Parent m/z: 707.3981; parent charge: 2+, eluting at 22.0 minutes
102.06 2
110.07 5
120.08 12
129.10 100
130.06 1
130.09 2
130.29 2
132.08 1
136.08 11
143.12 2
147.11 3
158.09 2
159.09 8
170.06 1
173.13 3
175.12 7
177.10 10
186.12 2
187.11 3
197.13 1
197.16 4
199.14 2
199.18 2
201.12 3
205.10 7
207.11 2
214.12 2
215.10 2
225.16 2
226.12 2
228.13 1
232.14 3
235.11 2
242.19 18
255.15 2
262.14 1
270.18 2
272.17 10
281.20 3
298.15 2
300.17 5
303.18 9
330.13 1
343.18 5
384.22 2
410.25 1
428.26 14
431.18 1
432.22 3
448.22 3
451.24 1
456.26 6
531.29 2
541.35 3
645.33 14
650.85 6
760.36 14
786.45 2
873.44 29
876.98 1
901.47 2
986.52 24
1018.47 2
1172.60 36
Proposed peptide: IKWILDNVEGAR [99%]
Modifications: none; Molecular formula: C64H104N18O18; Taxon: Tepidimicrobium xylanilyticum; Stretches of unproven order: G10-A11
Peak annotations:
- immonium E, 102.06
- y1-NH3, 158.09
- immonium W, 159.09
- y1, 175.12
- int NV-CO, 186.12
- int NV, 214.12
- b2-NH3, 225.16
- b2, 242.19
- int WI-CO, 272.17
- int WI, 300.17
- y3, 303.18
- b3-H2O, 410.25
- b3, 428.26
- y4, 432.22
- y5, 531.29
- b4, 541.35
- y6, 645.33
- y11++, 650.85
- y7, 760.36
- y8, 873.44
- y9, 986.52
- y10, 1172.60

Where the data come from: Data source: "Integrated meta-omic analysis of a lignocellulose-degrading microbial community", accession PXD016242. The sample: organism: SEM1b microbial consortium (Ruminiclostridium thermocellum, Coprothermobacter proteolyticus, Methanothermobacter thermautotrophicus and others); material: cells from culture; medium: spruce cellulose medium; time: 18 h. The digesting enzyme was trypsin. Fragmentation was carried out by HCD, with Q Exactive as the instrument.